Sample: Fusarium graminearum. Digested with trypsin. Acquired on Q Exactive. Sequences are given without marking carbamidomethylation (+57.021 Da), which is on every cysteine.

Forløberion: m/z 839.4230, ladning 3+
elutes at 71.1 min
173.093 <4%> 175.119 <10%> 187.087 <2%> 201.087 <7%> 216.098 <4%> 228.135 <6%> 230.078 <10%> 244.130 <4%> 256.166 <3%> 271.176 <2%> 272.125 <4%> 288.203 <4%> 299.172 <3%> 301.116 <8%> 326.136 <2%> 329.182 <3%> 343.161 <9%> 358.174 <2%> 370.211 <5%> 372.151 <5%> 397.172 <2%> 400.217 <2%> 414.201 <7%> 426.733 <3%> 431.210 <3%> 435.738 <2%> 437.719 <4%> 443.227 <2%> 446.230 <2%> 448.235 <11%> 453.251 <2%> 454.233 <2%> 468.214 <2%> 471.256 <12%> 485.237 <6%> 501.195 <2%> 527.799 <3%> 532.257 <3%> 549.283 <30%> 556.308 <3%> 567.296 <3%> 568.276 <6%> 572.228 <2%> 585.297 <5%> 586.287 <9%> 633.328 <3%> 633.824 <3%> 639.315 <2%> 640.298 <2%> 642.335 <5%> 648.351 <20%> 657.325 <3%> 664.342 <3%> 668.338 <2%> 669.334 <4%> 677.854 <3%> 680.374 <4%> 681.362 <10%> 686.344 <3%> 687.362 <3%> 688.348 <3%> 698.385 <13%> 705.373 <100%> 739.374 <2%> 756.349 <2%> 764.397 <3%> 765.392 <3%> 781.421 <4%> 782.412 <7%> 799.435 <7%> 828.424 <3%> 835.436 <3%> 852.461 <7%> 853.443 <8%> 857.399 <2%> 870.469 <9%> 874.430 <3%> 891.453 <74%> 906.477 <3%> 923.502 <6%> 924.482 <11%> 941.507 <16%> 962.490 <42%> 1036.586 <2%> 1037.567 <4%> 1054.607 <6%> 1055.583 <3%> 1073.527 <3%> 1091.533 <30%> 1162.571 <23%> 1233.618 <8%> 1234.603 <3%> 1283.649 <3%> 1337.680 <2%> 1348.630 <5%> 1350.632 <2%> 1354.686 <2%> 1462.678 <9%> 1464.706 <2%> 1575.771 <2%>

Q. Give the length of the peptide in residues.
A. 24 residues.

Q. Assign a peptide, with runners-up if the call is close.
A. AALNTNITAAINDAAEAWGVTCLR
Est. probability: 0.99

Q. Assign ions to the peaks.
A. 705.37 [y6], 891.45 [y7], 962.49 [y8], 549.28 [y4], 1091.53 [y9], 1162.57 [y10], 648.35 [y5], 941.51 [b10], 698.39 [b7], 471.26 [b5], 924.48 [b10-NH3], 448.24 [y3], 681.36 [b7-NH3], 230.08 [internal-ND], 175.12 [y1], 343.16 [internal-IND], 870.47 [b9], 1462.68 [y13], 301.12 [internal-NDA], 853.44 [b9-NH3], 1233.62 [y11], 414.20 [internal-AIND], 852.46 [b9-H2O], 201.09 [internal-AE], 782.41 [b8-NH3], 799.44 [b8], 228.14 [internal-LN], 568.28 [b6-NH3], 923.50 [b10-H2O], 1348.63 [y12], 585.30 [b6], 370.21 [b4], 372.15 [internal-NDAA], 288.20 [y2], 437.72 [y7-NH3(2+)], 173.09 [internal-TA], 1037.57 [b11-NH3], 244.13 [internal-TAA], 272.13 [internal-AAE], 680.37 [b7-H2O], 216.10 [internal-NT], 781.42 [b8-H2O], 874.43 [y7-NH3], 688.35 [y6-NH3], 256.17 [b3], 431.21 [y3-NH3], 567.30 [b6-H2O], 329.18 [internal-LNT], 532.26 [y4-NH3], 687.36 [y6-H2O], 299.17 [internal-ALN], 1073.53 [y9-H2O], 454.23 [b5-NH3], 443.23 [internal-LNTN], 453.25 [b5-H2O], 400.22 [internal-ALNT], 446.23 [y7(2+)], 1036.59 [b11-H2O], 1337.68 [b14-NH3], 271.18 [y2-NH3], 1575.77 [y14]

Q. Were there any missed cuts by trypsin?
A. No missed cleavages.